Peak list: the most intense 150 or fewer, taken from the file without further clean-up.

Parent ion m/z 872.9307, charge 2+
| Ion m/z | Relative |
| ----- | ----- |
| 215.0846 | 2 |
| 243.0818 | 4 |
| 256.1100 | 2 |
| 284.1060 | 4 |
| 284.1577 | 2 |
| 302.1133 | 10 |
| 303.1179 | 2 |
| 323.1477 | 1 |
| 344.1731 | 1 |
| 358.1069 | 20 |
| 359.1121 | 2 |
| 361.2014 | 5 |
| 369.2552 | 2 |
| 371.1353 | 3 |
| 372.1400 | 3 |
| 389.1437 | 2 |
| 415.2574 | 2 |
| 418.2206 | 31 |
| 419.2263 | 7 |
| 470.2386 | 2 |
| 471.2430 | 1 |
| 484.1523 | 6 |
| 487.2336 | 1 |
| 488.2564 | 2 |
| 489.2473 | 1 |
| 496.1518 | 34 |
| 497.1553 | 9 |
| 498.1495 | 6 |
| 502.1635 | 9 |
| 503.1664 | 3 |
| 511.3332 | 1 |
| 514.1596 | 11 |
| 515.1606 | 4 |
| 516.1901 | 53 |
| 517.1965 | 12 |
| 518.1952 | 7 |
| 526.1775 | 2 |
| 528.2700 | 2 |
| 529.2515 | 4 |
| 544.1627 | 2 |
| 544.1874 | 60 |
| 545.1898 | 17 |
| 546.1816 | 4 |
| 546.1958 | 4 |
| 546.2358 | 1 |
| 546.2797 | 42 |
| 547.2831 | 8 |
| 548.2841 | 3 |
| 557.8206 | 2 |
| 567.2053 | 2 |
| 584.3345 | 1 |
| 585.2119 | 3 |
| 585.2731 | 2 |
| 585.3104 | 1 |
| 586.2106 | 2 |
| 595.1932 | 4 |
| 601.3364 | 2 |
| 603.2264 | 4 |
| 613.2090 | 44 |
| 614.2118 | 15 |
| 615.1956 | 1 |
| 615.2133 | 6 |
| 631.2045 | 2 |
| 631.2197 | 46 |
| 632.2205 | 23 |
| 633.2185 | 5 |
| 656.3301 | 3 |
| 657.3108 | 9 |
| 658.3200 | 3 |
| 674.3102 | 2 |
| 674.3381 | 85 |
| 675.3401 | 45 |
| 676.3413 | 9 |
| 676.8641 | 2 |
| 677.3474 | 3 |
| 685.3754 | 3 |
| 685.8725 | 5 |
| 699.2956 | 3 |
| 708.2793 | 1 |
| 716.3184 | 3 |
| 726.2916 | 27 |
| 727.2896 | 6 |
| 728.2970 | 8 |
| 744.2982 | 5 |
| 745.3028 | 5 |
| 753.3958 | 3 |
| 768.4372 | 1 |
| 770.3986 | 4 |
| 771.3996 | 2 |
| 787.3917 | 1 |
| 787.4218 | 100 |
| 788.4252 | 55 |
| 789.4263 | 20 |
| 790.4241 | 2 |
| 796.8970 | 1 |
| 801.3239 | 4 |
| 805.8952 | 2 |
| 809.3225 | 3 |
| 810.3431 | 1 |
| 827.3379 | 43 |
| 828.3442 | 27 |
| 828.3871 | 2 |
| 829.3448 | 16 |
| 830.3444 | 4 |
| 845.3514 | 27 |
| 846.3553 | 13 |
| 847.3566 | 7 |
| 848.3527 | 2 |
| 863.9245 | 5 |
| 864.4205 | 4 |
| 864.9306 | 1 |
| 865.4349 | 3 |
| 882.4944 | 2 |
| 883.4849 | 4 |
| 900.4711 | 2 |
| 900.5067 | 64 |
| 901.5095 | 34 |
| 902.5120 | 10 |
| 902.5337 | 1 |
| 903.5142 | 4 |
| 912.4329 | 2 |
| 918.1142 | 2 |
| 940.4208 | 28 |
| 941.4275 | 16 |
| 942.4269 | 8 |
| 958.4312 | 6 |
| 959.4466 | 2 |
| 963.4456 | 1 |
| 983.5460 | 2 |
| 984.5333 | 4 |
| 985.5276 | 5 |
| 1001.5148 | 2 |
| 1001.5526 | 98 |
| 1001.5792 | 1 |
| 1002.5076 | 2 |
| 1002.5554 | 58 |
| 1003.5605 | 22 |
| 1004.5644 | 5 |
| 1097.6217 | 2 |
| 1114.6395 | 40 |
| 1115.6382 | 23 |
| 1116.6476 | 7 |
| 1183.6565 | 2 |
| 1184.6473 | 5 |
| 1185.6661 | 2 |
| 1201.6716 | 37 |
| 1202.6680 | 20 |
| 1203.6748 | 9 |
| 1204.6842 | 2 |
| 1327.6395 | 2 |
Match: C(pyrocam)VDWSLTLLQQGWR
Confidence: leaning
Annotated peaks:
ion	m/z
a2	215.0846
b2	243.0818
int. DW	302.1133
int. DW+i	303.1179
y2-17	344.1731
b3	358.1069
b3+i	359.1121
y2	361.2014
int. DWS-18	371.1353
int. DWS	389.1437
int. SLTL	415.2574
y3	418.2206
y3+i	419.2263
a4	516.1901
a4+i	517.1965
a4+2i	518.1952
b4-18	526.1775
y4-18	528.2700
y4-17	529.2515
b4	544.1874
b4+i	545.1898
b4+2i	546.1958
y4	546.2797
y4+i	547.2831
y4+2i	548.2841
y9(2+)	557.8206
y10(2+)	601.3364
a5	603.2264
b5-18	613.2090
b5-18+i	614.2118
b5-18+2i	615.2133
b5	631.2197
b5+i	632.2205
b5+2i	633.2185
y5-17	657.3108
y5-17+i	658.3200
y5	674.3381
y5+i	675.3401
y5+2i	676.3413
y5+3i	677.3474
y11-18(2+)	685.3754
y11-17(2+)	685.8725
b6-18	726.2916
b6-18+i	727.2896
b6	744.2982
b6+i	745.3028
y6-17	770.3986
y6-17+i	771.3996
y6	787.4218
y6+i	788.4252
y6+2i	789.4263
y6+3i	790.4241
b7-18	827.3379
b7-18+i	828.3442
b7-18+2i	829.3448
b7-18+3i	830.3444
b7	845.3514
b7+i	846.3553
b7+2i	847.3566
b7+3i	848.3527
p-18(2+)	863.9245
p-18(2+)+i	864.4205
y7-17	883.4849
y7	900.5067
y7+i	901.5095
y7+2i	902.5120
y7+3i	903.5142
b8-18	940.4208
b8-18+i	941.4275
b8-18+2i	942.4269
b8	958.4312
y8-18	983.5460
y8-17	984.5333
y8	1001.5526
y8+i	1002.5554
y8+2i	1003.5605
y8+3i	1004.5644
y9-17	1097.6217
y9	1114.6395
y9+i	1115.6382
y9+2i	1116.6476
y10-18	1183.6565
y10-17	1184.6473
y10	1201.6716
y10+i	1202.6680
y10+2i	1203.6748
y10+3i	1204.6842
b11	1327.6395

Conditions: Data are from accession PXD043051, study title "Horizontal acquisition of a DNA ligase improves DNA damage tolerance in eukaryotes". Organism: Adineta vaga. Sample details: material: whole animal soluble protein extract. Protein cleavage by trypsin. These spectra were measured on timsTOF Pro.